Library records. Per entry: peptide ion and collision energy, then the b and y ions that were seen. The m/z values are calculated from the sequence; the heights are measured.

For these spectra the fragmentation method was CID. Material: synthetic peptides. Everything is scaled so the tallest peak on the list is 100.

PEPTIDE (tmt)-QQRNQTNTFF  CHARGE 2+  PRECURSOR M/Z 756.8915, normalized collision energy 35
313.155 <5> y2
358.229 <7> b1
442.749 <7> b5++
486.287 <4> b2
493.272 <8> b6++
514.251 <1> y8++
528.245 <3> y4
550.294 <34> b7++
578.281 <21> y9++
600.818 <77> b8++
629.293 <1> y5
642.388 <9> b3
674.352 <100> b9++
884.490 <4> b5
985.538 <5> b6
1027.496 <5> y8
1099.581 <5> b7
1155.554 <6> y9
1200.628 <3> b8

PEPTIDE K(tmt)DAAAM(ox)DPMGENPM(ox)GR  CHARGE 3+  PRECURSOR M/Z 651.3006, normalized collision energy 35
232.140 <5> y2
237.150 <2> b2++
272.668 <2> b3++
343.705 <4> b5++
360.161 <1> y6++
379.176 <2> y3
388.671 <2> y7++
417.223 <14> b6++
454.192 <2> y8++
473.292 <5> b2
474.737 <36> b7++
476.229 <36> y4
502.718 <68> y9++
523.263 <4> b8++
544.329 <8> b3
560.232 <26> y10++
588.783 <25> b9++
590.271 <31> y5
615.366 <29> b4
617.294 <20> b10++
633.749 <100> y11++
669.268 <10> y12++
681.815 <46> b11++
686.403 <20> b5
704.786 <3> y13++
719.314 <7> y6
738.837 <55> b12++
740.305 <16> y14++
776.336 <19> y7
787.363 <3> b13++
797.818 <3> y15++
833.439 <13> b6
860.881 <19> b14++
889.391 <13> b15++
907.376 <4> y8
948.466 <24> b7
1004.429 <25> y9
1119.456 <9> y10
1266.491 <2> y11

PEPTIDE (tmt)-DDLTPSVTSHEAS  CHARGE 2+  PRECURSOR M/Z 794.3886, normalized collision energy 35
345.197 <8> b1
443.188 <3> y4
460.224 <7> b2
530.221 <3> y5
564.780 <2> y11++
573.308 <3> b3
622.294 <1> y12++
631.268 <7> y6
641.827 <7> b10++
674.356 <15> b4
706.349 <88> b11++
730.337 <8> y7
741.867 <100> b12++
771.409 <5> b5
817.369 <3> y8
858.441 <3> b6
914.421 <9> y9
957.509 <10> b7
1015.469 <2> y10
1058.557 <7> b8
1128.553 <8> y11
1145.589 <9> b9
1243.580 <4> y12

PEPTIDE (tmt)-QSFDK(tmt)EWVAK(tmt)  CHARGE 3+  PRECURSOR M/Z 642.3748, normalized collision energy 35
358.229 <5> b1
366.734 <1> y4++
376.276 <15> y1
445.261 <2> b2
447.313 <19> y2
532.811 <4> b5++
546.381 <11> y3
592.329 <5> b3
597.332 <33> b6++
609.884 <100> y6++
667.398 <5> y7++
690.372 <18> b7++
707.356 <37> b4
732.461 <14> y4
739.906 <21> b8++
740.932 <15> y8++
775.424 <9> b9++
784.448 <21> y9++
861.503 <3> y5
1064.614 <2> b5

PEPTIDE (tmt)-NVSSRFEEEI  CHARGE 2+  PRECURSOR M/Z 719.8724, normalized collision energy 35
344.213 <13> b1
387.227 <10> b5++
443.282 <10> b2
460.761 <4> b6++
498.735 <1> y8++
519.230 <1> y4
525.282 <39> b7++
530.314 <8> b3
548.269 <1> y9++
589.804 <66> b8++
617.346 <5> b4
654.325 <100> b9++
666.298 <3> y5
773.447 <3> b5
822.399 <2> y6
909.431 <4> y7
996.463 <17> y8
1049.558 <3> b7
1095.532 <12> y9
1178.600 <2> b8
1307.643 <1> b9

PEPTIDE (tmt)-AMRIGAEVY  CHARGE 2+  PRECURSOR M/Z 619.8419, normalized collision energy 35
182.081 <1> y1
281.150 <3> y2
301.207 <3> b1
379.731 <2> b5++
415.249 <8> b6++
432.248 <2> b2
479.771 <100> b7++
481.229 <1> y4
529.305 <56> b8++
538.251 <74> y5
588.349 <6> b3
701.433 <1> b4
758.454 <1> b5
807.436 <2> y7
829.492 <2> b6
938.476 <5> y8
958.534 <8> b7
1057.603 <3> b8

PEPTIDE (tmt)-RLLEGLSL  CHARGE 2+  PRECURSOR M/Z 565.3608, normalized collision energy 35
219.134 <19> y2
371.245 <78> b4++
386.271 <8> b1
399.755 <22> b5++
456.297 <68> b6++
499.355 <100> b2
612.439 <8> b3
741.482 <11> b4
798.503 <11> b5
911.588 <32> b6
998.620 <5> b7

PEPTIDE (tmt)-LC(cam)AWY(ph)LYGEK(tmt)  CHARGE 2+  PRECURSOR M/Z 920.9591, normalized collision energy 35
343.254 <49> b1
376.276 <76> y1
503.285 <79> b2
505.318 <27> y2
562.340 <100> y3
574.322 <71> b3
634.302 <1> y7++
669.820 <4> y8++
725.403 <88> y4
749.836 <2> y9++
760.401 <72> b4
838.487 <84> y5
1003.431 <64> b5
1081.517 <62> y6
1116.515 <59> b6
1267.596 <80> y7
1279.578 <61> b7
1336.600 <18> b8
1338.633 <61> y8
1465.642 <61> b9
1498.664 <25> y9

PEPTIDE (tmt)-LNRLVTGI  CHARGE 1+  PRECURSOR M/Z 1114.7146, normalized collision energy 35
343.254 <12> b1
457.297 <21> b2
613.398 <75> b3
658.425 <25> y6
726.482 <31> b4
772.468 <27> y7
825.551 <44> b5
926.598 <31> b6
983.620 <100> b7

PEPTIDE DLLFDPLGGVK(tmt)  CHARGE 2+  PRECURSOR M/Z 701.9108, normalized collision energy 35
229.118 <9> b2
342.202 <34> b3
376.276 <56> y1
400.266 <9> y6++
457.779 <7> y7++
475.344 <24> y2
489.271 <18> b4
531.313 <12> y8++
532.366 <18> y3
587.855 <25> y9++
589.387 <27> y4
604.298 <25> b5
644.397 <4> y10++
799.524 <100> y6
814.435 <17> b7
871.456 <10> b8
914.551 <46> y7
928.477 <11> b9
1027.546 <30> b10
1061.619 <14> y8
1174.703 <2> y9

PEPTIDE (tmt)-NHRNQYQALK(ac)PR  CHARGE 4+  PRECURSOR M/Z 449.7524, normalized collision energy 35
136.589 <2> y2++
175.119 <2> y1
221.642 <2> y3++
241.140 <1> b2++
272.172 <27> y2
278.184 <7> y4++
293.830 <3> b5+++
313.703 <4> y5++
319.190 <2> b3++
348.184 <10> b6+++
376.212 <5> b4++
377.732 <2> y6++
387.212 <1> y9+++
390.870 <100> b7+++
414.549 <57> b8+++
439.246 <1> y10+++
440.241 <12> b5++
442.277 <27> y3
508.946 <12> b10+++
521.773 <19> b6++
523.293 <1> y8++
541.297 <2> b11+++
555.361 <29> y4
580.315 <2> y9++
585.802 <23> b7++
621.320 <61> b8++
626.398 <35> y5
677.862 <20> b9++
754.457 <6> y6
762.915 <5> b10++

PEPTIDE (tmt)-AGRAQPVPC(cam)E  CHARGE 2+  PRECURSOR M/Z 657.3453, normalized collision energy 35
301.207 <3> b1
308.091 <20> y2
357.216 <7> b5++
358.229 <2> b2
405.144 <95> y3
405.743 <19> b6++
455.277 <48> b7++
504.212 <15> y4
514.330 <5> b3
583.819 <33> b9++
585.367 <9> b4
601.265 <9> y5
713.426 <23> b5
810.478 <3> b6
909.547 <100> b7
956.462 <1> y8
1013.483 <5> y9

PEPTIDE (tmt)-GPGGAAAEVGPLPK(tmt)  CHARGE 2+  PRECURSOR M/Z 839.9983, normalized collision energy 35
287.192 <4> b1
376.276 <12> y1
441.266 <4> b3
473.328 <100> y2
498.287 <10> b4
555.840 <1> y9++
569.324 <17> b5
586.413 <3> y3
640.362 <29> b6
683.465 <30> y4
696.906 <7> y13++
711.399 <34> b7
740.487 <60> y5
939.510 <51> b9
968.598 <12> y7
996.531 <30> b10
1039.635 <14> y8
1093.584 <5> b11
1110.672 <10> y9
1181.709 <4> y10
1206.668 <53> b12
1238.731 <3> y11
1295.752 <1> y12
1303.721 <2> b13
1392.805 <7> y13